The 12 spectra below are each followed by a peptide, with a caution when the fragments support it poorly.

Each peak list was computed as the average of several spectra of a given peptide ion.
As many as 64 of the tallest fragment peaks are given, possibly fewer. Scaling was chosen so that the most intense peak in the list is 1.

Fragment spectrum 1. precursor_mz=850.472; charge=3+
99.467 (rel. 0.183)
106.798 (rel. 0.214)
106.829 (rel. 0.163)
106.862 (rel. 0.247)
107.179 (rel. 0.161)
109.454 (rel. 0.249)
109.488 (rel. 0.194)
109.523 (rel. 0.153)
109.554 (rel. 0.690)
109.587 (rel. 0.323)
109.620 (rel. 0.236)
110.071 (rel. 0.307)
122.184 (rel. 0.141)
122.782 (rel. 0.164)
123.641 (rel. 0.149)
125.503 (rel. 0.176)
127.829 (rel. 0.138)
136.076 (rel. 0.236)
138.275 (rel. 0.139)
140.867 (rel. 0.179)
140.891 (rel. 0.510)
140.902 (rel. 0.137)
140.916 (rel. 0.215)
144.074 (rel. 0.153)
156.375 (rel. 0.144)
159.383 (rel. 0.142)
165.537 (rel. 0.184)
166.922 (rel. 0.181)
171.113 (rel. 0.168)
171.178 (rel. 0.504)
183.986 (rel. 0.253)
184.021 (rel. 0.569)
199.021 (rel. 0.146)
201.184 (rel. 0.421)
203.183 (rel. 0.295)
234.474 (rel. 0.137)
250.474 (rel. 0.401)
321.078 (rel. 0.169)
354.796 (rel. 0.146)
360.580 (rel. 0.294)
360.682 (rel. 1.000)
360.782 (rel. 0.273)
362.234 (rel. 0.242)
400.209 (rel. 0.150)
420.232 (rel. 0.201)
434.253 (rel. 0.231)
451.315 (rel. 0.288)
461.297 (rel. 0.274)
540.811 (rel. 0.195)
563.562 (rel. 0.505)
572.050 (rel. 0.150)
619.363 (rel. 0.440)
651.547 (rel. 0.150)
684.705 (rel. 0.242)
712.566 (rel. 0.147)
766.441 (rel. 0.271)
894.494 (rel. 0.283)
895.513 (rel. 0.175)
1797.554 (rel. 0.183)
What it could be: {"(+304.21)-GVTGFQILPN(+0.98)GNMVLHDK(+304.21)": 0.75, "(+304.21)-GVTGFQILPNGN(+0.98)MVLHDK(+304.21)": 0.15, "something else": 0.10}
Positional isomers that this scan does not fully resolve.
Fragment matches, assuming the first: 110.071: Imm-H, 362.234: b1, 451.315: y1, 461.297: b2, 619.363: b4, 766.441: b5, 894.494: b6

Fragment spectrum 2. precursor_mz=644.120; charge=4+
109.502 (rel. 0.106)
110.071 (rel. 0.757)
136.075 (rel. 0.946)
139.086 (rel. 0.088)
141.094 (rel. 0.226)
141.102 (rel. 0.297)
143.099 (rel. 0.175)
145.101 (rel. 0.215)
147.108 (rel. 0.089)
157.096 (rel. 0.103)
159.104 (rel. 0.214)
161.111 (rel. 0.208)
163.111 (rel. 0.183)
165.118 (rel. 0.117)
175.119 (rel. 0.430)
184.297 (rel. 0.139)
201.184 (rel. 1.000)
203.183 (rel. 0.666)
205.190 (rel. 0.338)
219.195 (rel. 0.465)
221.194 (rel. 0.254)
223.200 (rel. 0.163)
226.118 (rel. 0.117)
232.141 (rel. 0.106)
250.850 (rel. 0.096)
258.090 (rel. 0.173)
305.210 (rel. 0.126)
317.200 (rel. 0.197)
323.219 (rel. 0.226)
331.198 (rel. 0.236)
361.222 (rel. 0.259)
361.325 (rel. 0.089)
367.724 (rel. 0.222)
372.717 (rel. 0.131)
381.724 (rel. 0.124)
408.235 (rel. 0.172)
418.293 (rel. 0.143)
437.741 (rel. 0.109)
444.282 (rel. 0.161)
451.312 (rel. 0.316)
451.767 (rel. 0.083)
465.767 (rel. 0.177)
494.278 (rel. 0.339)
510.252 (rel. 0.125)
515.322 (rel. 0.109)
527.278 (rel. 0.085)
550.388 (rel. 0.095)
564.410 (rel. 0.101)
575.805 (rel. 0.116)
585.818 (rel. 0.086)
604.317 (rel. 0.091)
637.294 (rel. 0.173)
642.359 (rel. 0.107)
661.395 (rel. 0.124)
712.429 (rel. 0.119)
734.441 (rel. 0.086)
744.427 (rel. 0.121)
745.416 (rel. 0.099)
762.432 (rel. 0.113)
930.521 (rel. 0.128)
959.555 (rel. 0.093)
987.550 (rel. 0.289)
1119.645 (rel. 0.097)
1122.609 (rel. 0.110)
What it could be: {"(+304.21)-RAETPAGYPC(+57.02)IRPIHVK(+304.21)": 0.90}
Formula: C101[13C]14H189N33[15N]2O29S; Calculated monoisotopic mass: 2572.4522 Da; Share of listed intensity explained: 37%; Cleavages seen: 7 of 16
Fragment matches: 110.071: Imm-H, 136.075: Imm-Y, 226.118: internal PAG, 305.210: cleaved tag, 331.198: b3++, 372.717: b4-H2O++, 381.724: b4++, 451.312: y1, 465.767: b6++, 494.278: b7++, 515.322: b2-NH3, 527.278: internal PC(+57.02)IR, 550.388: y2, 575.805: b8++, 661.395: b3, 712.429: y9++, 734.441: a4, 744.427: b4-H2O, 745.416: b4-NH3, 762.432: b4, 930.521: b6, 959.555: a7, 987.550: b7

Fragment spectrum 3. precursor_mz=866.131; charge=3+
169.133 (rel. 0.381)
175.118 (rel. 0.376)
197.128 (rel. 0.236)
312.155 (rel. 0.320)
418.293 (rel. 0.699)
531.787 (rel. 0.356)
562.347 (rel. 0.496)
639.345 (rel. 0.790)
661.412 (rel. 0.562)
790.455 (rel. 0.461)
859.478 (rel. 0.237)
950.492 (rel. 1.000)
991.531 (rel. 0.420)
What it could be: {"(+304.21)-ISGVESNALTVDGVPVDSYLTR": 0.90}
Formula: C106[13C]7H186N29[15N]O39; Calculated monoisotopic mass: 2595.3699 Da; Share of listed intensity explained: 94%; Cleavages seen: 8 of 21
Fragment matches: 169.133: internal VP-CO, 175.118: y1, 197.128: internal VP, 312.155: internal PVD, 418.293: b1, 562.347: b3, 639.345: y5, 661.412: b4, 790.455: b5, 859.478: b6-H2O, 950.492: y8, 991.531: b7

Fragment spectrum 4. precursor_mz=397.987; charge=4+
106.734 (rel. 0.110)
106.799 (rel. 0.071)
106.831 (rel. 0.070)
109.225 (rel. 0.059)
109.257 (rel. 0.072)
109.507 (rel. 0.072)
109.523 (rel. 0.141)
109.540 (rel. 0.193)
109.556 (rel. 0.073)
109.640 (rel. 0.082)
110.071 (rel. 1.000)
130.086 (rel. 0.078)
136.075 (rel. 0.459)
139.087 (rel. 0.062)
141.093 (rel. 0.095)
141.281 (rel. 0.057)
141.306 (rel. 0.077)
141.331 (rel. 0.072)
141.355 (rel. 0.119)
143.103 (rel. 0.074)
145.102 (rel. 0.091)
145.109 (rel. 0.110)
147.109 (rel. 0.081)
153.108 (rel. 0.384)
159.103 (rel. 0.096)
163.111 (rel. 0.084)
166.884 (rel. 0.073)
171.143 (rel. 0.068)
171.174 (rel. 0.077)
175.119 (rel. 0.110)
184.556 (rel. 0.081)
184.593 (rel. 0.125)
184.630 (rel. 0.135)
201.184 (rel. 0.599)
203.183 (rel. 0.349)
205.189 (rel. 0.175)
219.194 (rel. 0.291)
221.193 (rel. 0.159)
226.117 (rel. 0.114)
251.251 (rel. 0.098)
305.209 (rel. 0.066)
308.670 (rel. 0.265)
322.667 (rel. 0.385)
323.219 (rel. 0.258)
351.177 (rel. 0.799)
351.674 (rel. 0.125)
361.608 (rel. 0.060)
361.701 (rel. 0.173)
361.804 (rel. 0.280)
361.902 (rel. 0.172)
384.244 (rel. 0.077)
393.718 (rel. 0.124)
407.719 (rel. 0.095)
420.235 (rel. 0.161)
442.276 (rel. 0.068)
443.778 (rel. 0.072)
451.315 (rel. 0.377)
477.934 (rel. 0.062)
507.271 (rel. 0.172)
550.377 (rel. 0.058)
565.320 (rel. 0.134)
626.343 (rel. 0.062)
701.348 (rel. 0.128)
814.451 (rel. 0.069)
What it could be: {"(+304.21)-DSHGIPQVK(+304.21)": 0.99}
Formula: C56[13C]14H117N19[15N]2O20; Calculated monoisotopic mass: 1587.9194 Da; Share of listed intensity explained: 31%; Cleavages seen: 6 of 8
Fragment matches: 110.071: Imm-H, 305.209: cleaved tag, 322.667: b3++, 351.177: b4++, 351.674: b4++ isotope, 407.719: b5++, 420.235: b1, 451.315: y1, 507.271: b2, 701.348: b4

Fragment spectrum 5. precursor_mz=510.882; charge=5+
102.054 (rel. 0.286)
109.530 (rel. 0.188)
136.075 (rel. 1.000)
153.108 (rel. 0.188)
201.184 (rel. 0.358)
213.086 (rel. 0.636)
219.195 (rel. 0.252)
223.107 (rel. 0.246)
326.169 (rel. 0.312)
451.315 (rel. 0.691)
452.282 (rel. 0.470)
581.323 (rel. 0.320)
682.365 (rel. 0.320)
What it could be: {"(+304.21)-FETLSYLPDLTDSELAK(+304.21)": 0.90}
Formula: C102[13C]14H184N24[15N]2O37; Calculated monoisotopic mass: 2549.3726 Da; Share of listed intensity explained: 77%; Cleavages seen: 4 of 16
Fragment matches: 102.054: Imm-E, 136.075: Imm-Y, 213.086: internal PD, 326.169: internal LPD, 451.315: y1, 452.282: b1, 581.323: b2, 682.365: b3

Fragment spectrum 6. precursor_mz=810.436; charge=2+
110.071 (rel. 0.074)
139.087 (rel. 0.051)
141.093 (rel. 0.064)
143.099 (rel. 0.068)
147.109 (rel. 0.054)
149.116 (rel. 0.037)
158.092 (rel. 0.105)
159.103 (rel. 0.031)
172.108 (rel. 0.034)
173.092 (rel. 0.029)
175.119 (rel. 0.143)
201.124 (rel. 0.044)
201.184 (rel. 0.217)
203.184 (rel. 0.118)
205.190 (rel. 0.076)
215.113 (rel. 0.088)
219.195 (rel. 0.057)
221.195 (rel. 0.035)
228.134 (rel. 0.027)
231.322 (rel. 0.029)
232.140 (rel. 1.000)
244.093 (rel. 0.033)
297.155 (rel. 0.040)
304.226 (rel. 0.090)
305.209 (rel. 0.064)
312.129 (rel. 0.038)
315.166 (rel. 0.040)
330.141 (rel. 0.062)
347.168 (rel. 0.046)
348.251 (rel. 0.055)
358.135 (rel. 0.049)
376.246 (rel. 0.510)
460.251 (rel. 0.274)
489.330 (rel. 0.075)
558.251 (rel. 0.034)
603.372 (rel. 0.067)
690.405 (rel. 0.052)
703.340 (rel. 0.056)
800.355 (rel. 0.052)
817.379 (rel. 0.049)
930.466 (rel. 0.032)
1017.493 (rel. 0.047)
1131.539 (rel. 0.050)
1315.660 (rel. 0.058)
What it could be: {"(+304.21)-AINSLNGADLDGR": 0.99}
Formula: C60[13C]7H114N21[15N]O24; Calculated monoisotopic mass: 1618.8582 Da; Share of listed intensity explained: 73%; Cleavages seen: 10 of 12
Fragment matches: 158.092: y1-NH3, 175.119: y1, 201.124: internal SL, 215.113: y2-NH3, 228.134: internal IN, 232.140: y2, 244.093: internal GAD, 297.155: internal INS-H2O, 305.209: cleaved tag, 315.166: internal INS, 330.141: y3-NH3, 347.168: y3, 348.251: a1, 358.135: internal NGAD, 376.246: b1, 460.251: y4, 489.330: b2, 558.251: y5-NH3, 603.372: b3, 690.405: b4, 703.340: y7, 800.355: y8-NH3, 817.379: y8, 930.466: y9, 1017.493: y10, 1131.539: y11

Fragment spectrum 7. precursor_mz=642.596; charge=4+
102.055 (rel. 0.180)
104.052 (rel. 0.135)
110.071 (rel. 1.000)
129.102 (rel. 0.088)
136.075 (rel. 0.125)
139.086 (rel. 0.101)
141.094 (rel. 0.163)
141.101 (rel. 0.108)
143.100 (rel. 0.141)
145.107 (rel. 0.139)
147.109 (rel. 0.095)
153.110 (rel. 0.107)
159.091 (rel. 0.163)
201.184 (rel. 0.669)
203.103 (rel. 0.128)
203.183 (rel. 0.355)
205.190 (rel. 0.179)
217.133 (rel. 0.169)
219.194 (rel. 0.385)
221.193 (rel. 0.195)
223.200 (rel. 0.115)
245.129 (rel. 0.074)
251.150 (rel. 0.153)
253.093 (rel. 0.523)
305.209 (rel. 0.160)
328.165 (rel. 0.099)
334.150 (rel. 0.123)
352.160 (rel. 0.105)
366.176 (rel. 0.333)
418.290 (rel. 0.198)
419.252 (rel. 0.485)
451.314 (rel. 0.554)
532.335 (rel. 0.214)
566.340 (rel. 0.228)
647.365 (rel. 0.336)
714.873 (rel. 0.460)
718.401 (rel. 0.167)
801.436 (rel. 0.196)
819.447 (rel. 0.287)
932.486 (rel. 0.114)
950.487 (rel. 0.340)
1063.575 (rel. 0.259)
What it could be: {"(+304.21)-NIDATMILHDVPFTEDK(+304.21)": 0.99}
Formula: C100[13C]14H183N27[15N]2O35S; Calculated monoisotopic mass: 2566.3562 Da; Share of listed intensity explained: 64%; Cleavages seen: 10 of 16
Fragment matches: 102.055: Imm-E, 104.052: Imm-M, 110.071: Imm-H, 217.133: internal MI-CO, 245.129: internal MI, 251.150: internal LH, 253.093: internal HD, 305.209: cleaved tag, 352.160: internal HDV, 366.176: internal LHD, 419.252: b1, 451.314: y1, 532.335: b2, 566.340: y2, 647.365: b3, 714.873: b10++, 718.401: b4, 801.436: b5-H2O, 819.447: b5, 932.486: b6-H2O, 950.487: b6, 1063.575: b7

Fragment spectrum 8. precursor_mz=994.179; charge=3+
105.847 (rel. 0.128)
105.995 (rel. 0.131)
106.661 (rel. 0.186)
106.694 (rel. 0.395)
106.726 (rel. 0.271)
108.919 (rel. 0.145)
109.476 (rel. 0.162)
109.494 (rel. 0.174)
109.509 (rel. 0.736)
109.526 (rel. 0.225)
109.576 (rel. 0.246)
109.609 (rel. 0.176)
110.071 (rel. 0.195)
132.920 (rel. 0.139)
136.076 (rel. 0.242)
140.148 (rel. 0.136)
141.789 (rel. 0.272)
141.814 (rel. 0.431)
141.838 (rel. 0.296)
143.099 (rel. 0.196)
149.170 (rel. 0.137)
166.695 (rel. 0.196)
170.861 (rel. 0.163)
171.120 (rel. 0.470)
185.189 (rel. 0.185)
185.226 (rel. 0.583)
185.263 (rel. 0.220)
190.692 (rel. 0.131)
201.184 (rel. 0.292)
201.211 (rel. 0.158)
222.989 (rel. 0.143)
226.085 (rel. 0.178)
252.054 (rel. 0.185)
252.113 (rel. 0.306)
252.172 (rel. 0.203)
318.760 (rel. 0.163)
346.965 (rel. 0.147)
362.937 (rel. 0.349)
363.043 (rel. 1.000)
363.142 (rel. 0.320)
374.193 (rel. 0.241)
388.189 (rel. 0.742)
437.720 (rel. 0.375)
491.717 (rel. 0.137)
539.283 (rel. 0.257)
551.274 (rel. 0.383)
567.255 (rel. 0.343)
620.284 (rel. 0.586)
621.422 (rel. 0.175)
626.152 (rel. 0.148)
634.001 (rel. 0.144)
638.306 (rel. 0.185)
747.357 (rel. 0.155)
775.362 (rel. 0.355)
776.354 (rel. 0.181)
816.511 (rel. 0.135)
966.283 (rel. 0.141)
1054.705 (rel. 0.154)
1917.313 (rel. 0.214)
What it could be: {"(+304.21)-MDSHVYSDYVVPPSYDSLLGK(+304.21)": 0.90}
Formula: C121[13C]14H206N30[15N]2O41S; Calculated monoisotopic mass: 2979.5149 Da; Share of listed intensity explained: 22%; Cleavages seen: 6 of 20
Fragment matches: 110.071: Imm-H, 136.076: Imm-Y, 388.189: b4++, 437.720: b5++, 551.274: b2, 620.284: b8++, 621.422: y3, 638.306: b3, 775.362: b4, 776.354: b4 isotope

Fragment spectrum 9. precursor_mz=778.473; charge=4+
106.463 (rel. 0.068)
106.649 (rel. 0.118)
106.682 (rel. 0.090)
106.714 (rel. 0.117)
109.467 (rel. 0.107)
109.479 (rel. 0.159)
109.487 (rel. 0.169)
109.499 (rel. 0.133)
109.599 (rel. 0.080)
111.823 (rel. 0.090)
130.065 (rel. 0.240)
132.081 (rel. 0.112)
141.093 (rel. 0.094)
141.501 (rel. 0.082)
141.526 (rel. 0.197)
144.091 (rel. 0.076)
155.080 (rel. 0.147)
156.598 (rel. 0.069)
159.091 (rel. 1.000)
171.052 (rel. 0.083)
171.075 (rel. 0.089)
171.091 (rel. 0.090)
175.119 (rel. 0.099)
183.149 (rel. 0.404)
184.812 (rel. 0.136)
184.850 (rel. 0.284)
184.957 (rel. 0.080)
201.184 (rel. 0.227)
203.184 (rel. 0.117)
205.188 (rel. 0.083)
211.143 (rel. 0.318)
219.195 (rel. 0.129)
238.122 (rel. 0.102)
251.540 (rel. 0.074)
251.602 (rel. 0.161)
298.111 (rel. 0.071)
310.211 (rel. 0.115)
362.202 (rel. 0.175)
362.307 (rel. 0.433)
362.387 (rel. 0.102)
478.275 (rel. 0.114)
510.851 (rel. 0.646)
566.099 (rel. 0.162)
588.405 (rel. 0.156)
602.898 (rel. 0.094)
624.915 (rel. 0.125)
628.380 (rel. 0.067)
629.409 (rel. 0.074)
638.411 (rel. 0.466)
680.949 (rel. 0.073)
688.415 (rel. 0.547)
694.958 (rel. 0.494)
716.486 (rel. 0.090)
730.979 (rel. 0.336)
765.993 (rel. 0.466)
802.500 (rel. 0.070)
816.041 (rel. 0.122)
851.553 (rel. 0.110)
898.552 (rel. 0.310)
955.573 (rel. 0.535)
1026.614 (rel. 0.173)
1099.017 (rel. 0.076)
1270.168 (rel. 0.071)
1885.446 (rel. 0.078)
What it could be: {"(+304.21)-GLLK(+304.21)PSAIAAVAPTWAGPLPIVFGR": 0.99}
Formula: C134[13C]14H240N36[15N]2O34; Calculated monoisotopic mass: 3109.8630 Da; Share of listed intensity explained: 51%; Cleavages seen: 12 of 24
Fragment matches: 155.080: internal GP, 159.091: Imm-W, 175.119: y1, 183.149: internal PL-CO, 211.143: internal PL, 310.211: internal PIV, 478.275: y4, 510.851: b4++, 588.405: b3, 602.898: b6++, 629.409: b7-H2O++, 638.411: b7++, 688.415: y6, 694.958: b8++, 765.993: b10++, 898.552: y8, 955.573: y9, 1026.614: y10

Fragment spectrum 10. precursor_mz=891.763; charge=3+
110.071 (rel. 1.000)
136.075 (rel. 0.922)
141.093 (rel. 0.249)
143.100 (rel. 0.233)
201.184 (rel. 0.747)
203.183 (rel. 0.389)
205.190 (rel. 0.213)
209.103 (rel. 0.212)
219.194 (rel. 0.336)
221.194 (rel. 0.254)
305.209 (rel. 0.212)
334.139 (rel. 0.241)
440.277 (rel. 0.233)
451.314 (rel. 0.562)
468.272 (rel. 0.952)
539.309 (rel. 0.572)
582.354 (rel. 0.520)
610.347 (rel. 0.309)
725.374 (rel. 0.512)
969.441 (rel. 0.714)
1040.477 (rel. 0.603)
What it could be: {"(+304.21)-YAADEDAFFADYAEAHMK(+304.21)": 0.90}
Formula: C107[13C]14H173N27[15N]2O37S; Calculated monoisotopic mass: 2672.2678 Da; Share of listed intensity explained: 76%; Cleavages seen: 8 of 17
Fragment matches: 110.071: Imm-H, 136.075: Imm-Y, 209.103: internal AH, 305.209: cleaved tag, 334.139: internal DAF, 440.277: a1, 451.314: y1, 468.272: b1, 539.309: b2, 582.354: y2, 610.347: b3, 725.374: b4, 969.441: b6, 1040.477: b7

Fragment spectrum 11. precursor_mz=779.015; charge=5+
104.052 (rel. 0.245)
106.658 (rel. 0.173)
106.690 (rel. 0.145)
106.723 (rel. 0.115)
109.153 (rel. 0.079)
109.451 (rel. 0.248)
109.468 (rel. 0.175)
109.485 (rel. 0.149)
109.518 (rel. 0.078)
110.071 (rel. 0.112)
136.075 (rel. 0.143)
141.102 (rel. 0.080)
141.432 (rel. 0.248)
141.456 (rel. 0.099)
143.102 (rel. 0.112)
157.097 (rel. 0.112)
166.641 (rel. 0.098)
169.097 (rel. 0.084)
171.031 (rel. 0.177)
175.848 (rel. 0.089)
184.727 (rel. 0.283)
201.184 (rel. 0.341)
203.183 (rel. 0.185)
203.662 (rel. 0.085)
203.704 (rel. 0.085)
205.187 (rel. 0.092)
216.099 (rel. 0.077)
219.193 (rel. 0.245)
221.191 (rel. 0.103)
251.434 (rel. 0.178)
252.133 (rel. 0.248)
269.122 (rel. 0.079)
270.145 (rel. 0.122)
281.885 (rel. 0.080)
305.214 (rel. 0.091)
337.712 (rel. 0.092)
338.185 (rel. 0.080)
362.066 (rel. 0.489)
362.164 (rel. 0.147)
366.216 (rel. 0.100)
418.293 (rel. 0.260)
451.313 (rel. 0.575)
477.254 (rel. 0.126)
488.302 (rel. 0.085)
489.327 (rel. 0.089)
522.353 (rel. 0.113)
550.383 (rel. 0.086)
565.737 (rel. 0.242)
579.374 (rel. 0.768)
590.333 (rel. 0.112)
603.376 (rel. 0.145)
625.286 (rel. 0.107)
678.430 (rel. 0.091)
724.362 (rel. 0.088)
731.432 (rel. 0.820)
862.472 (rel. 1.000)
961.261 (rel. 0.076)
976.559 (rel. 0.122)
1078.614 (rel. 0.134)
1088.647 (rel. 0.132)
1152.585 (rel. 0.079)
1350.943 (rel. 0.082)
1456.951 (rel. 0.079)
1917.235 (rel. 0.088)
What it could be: {"(+304.21)-LAGGAGMILANTAESGEELTADSHLVPATMVGAK(+304.21)": 0.90}
Formula: C153[13C]14H280N44[15N]2O55S2; Calculated monoisotopic mass: 3890.0379 Da; Share of listed intensity explained: 44%; Cleavages seen: 11 of 33
Fragment matches: 104.052: Imm-M, 110.071: Imm-H, 252.133: internal PAT-H2O, 270.145: internal PAT, 305.214: cleaved tag, 338.185: internal SHL, 418.293: b1, 451.313: y1, 489.327: b2, 522.353: y2, 579.374: y3, 603.376: b4, 678.430: y4, 731.432: b6, 862.472: b7, 1078.614: y8, 1088.647: b9

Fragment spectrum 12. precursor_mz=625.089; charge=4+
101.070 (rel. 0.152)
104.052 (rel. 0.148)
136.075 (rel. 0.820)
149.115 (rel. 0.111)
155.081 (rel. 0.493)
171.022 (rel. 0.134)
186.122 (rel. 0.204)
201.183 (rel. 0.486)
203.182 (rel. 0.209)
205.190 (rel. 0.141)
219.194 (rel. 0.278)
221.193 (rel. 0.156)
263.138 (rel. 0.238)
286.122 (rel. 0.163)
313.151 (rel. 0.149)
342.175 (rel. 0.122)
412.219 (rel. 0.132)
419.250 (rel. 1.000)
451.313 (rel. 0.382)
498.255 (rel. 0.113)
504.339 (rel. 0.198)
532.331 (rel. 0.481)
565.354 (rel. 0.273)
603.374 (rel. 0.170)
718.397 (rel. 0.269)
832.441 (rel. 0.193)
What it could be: {"(+304.21)-NIADNPTNVQLPGMYNK(+304.21)": 0.90}
Formula: C95[13C]14H177N29[15N]2O33S; Calculated monoisotopic mass: 2496.3256 Da; Share of listed intensity explained: 71%; Cleavages seen: 7 of 16
Fragment matches: 101.070: Imm-Q, 104.052: Imm-M, 136.075: Imm-Y, 155.081: internal PG, 286.122: internal PGM, 313.151: internal NPT, 342.175: internal NVQ, 412.219: internal PTNV, 419.250: b1, 451.313: y1, 504.339: a2, 532.331: b2, 565.354: y2, 603.374: b3, 718.397: b4, 832.441: b5

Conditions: The analysed material came from Arabidopsis thaliana. The fragmentation method was HCD.